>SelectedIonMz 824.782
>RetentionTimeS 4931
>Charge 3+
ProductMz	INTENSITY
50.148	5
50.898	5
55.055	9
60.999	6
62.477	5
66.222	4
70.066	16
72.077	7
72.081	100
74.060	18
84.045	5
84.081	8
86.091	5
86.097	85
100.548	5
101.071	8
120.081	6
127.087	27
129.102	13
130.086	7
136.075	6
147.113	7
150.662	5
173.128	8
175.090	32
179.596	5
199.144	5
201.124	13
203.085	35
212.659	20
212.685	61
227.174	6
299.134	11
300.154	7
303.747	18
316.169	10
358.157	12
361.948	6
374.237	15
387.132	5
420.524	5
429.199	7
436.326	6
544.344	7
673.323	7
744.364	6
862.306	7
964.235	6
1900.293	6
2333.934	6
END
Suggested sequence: AMLEDIAILTGGTVVTDDLGLNLK
Estimated probability: 0.90
Intensity explained: 58%
Cleavages seen: 7 of 23
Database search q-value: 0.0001
Taxon: Fructobacillus tropaeoli
Stretches of unproven order: A1-M2, E4-I6, I8-L19, G20-L21, N22-L23
Peaks accounted for:
mz,ion
72.081,immonium V
74.060,y1^2
84.045,immonium E-H2O
84.081,immonium K-NH3
86.097,immonium L/I
129.102,y1-H2O
130.086,y1-NH3
147.113,y1
173.128,internal TV-CO
175.090,a2
199.144,internal VV
201.124,internal TV
203.085,b2
227.174,internal IL
300.154,internal DIA
316.169,b3
374.237,y3
429.199,internal EDIA
544.344,y5
673.323,b6
744.364,b7

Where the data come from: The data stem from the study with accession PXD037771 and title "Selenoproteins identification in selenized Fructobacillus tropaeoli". Sample organism: Fructobacillus tropaeoli. Experimental condition: strain: CRL 2034; material: cell-free extract; medium: MRSf; time: 24 h growth; extract: size-exclusion chromatography selenium peak fraction, trypsin digest. Proteolytic enzyme: trypsin. Measured on Q Exactive HF (HCD).